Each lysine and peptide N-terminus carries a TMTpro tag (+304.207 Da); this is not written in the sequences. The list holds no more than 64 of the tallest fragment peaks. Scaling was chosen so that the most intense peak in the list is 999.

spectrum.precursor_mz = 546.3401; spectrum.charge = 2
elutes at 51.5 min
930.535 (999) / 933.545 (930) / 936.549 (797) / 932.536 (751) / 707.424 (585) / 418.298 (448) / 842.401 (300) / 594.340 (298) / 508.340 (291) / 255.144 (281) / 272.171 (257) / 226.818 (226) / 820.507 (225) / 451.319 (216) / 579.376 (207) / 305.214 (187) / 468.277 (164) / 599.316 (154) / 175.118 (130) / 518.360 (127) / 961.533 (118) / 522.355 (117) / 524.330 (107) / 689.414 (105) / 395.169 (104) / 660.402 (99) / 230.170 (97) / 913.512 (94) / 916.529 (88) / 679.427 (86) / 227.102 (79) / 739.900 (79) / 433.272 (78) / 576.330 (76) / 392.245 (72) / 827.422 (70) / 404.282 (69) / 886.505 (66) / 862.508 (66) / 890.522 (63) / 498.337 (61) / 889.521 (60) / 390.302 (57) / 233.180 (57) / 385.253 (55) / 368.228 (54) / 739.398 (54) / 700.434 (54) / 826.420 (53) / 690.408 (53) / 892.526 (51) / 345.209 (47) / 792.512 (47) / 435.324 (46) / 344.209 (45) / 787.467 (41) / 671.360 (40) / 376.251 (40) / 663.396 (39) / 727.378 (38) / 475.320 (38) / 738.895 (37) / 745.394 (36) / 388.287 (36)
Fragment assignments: 175.12 is y1 +R | 272.17 is y2 +P | 385.25 is y3 +I | 498.34 is y4 +L | 700.43 is y6 +TT | 392.25 is b1 +S | 594.34 is b3 +TT | 707.42 is b4 +L | 820.51 is b5 +I | 255.14 is y2-NH3 | 368.23 is y3-NH3 | 576.33 is b3-H2O | 689.41 is b4-H2O | 679.43 is a4 | 792.51 is a5 | 305.21 is intact tag
Match: STTLIPR
Match confidence: uncertain
Lower-ranked matches: STTIIPR, uncertain
Leucine and isoleucine cannot be told apart here.

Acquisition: Proteins were subjected to digestion with trypsin. The peptides were measured on Orbitrap Fusion Lumos.